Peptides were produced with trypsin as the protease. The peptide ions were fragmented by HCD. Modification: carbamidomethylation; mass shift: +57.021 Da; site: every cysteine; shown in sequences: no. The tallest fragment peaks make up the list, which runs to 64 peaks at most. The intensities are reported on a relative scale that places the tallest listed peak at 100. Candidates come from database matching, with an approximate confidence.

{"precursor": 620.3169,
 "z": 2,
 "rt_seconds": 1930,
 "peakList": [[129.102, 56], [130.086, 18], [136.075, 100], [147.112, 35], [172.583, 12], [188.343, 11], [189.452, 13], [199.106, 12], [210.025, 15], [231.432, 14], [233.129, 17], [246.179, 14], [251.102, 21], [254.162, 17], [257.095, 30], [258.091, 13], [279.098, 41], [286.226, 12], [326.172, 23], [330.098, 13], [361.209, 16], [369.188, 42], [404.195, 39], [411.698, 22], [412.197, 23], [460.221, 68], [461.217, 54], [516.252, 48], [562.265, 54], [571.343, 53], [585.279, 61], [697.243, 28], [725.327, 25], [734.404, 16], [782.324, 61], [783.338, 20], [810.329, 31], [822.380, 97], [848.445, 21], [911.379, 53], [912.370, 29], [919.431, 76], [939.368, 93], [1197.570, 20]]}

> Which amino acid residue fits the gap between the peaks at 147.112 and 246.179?
The difference is 99.067, which corresponds to valine (V), residue mass 99.068.

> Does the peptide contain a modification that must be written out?
No, none to report.

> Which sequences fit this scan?
1. YDINYPIDVK - very high

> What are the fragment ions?
y1-H2O 129.102 | y1-NH3 130.086 | immonium Y 136.075 | y1 147.112 | y2 246.179 | a2 251.102 | b2 279.098 | internal PID 326.172 | y3 361.209 | y5 571.343 | y6 734.404 | y7 848.445

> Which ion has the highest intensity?
That's immonium Y at m/z 136.075, in other words the immonium ion of tyrosine.

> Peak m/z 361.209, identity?
The ion y3 accounts for m/z 361.209: the last 3 residues (DVK), charge 1+.

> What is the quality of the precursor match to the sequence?
m/z (calc) = 620.3164; error = +0.8 ppm.